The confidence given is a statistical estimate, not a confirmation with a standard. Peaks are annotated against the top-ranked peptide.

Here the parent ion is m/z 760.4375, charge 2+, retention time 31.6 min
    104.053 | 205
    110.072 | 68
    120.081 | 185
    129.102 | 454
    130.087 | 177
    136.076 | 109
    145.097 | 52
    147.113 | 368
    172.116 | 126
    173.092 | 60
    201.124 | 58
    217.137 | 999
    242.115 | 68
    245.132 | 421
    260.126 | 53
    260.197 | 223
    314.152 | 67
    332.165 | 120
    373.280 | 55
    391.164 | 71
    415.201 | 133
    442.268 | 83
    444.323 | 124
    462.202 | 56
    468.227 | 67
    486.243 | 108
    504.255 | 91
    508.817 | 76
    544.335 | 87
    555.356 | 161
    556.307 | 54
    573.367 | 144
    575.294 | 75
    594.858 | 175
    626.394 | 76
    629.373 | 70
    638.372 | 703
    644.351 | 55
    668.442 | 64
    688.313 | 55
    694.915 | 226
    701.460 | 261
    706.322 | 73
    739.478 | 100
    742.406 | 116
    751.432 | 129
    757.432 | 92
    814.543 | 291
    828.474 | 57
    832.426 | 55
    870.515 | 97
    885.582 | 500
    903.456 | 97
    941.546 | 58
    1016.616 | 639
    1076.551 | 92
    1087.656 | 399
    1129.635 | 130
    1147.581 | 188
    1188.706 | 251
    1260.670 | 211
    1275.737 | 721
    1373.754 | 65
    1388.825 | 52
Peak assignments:
104.053 M immonium
129.102 y(1)-H2O
130.087 y(1)-NH3
145.097 int. TA-CO
147.113 y(1)
173.092 int. TA
201.124 int. LS
217.137 a(2)
242.115 int. STA-H2O
245.132 b(2)
260.126 int. STA
260.197 y(2)
314.152 b(3)-H2O
332.165 b(3)
373.280 y(3)
391.164 int. STAM
415.201 b(4)-H2O
442.268 int. ALKE
444.323 y(4)
486.243 b(5)-H2O
504.255 b(5)
508.817 y(9)++
544.335 y(10)++
555.356 y(5)-H2O
573.367 y(5)
594.858 y(11)++
629.373 y(12)-H2O++
638.372 y(12)++
688.313 b(7)-H2O
694.915 y(13)++
701.460 y(6)
706.322 b(7)
751.432 precursor-H2O++
814.543 y(7)
885.582 y(8)
1016.616 y(9)
1076.551 b(10)
1087.656 y(10)
1147.581 b(11)
1188.706 y(11)
1260.670 b(12)
1275.737 y(12)
1373.754 b(13)
1388.825 y(13)
Best hit: MLSTAMALKEALIK, probability 0.99
Elemental formula: C67H122N16O19S2
Precursor error: +6.0 ppm
Cleavages seen: 13 of 13
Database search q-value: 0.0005
Source protein: Methyl-coenzyme M reductase subunit beta (mcrB, Q6LWZ9)
Residues: 131-144
Precursor neutral mass: 1518.860 Da
Termini: one end was not made by the enzyme

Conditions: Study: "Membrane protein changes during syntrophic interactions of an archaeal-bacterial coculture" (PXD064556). The study covers Nitratidesulfovibrio vulgaris str. Hildenborough and Methanococcus maripaludis S2. Experimental condition: treatment: monoculture; material: whole cells; medium: CCMA medium, anaerobic, 37 °C; time: stationary phase. Proteolysis: trypsin. Run on Orbitrap Exploris 480, fragmented with HCD.